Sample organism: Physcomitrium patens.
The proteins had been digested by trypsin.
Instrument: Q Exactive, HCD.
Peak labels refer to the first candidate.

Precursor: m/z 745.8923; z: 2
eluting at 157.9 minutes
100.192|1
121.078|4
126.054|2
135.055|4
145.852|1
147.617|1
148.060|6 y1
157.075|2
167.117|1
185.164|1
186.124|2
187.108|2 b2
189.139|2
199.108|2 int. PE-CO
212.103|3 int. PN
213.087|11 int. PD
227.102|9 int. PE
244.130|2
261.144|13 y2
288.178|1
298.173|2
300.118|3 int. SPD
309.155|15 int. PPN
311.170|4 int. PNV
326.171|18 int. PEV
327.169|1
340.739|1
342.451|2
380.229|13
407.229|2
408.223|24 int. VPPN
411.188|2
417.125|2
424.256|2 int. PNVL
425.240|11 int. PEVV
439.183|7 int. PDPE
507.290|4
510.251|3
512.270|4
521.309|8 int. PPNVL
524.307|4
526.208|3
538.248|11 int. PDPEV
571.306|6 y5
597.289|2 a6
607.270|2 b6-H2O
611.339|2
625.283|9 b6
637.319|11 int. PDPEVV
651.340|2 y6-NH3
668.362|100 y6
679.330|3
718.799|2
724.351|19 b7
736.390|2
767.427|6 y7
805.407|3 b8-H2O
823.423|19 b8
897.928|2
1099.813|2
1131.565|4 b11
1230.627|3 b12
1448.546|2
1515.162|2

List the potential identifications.
VSPDPEVVPPNVLE (99%)

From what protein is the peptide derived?
Chlorophyll a-b binding protein, chloroplastic (LOC112286823, A9TED6), residues 41 to 54.

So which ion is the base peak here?
m/z 668.362, ion y6, the last 6 residues (PPNVLE), charge 1+.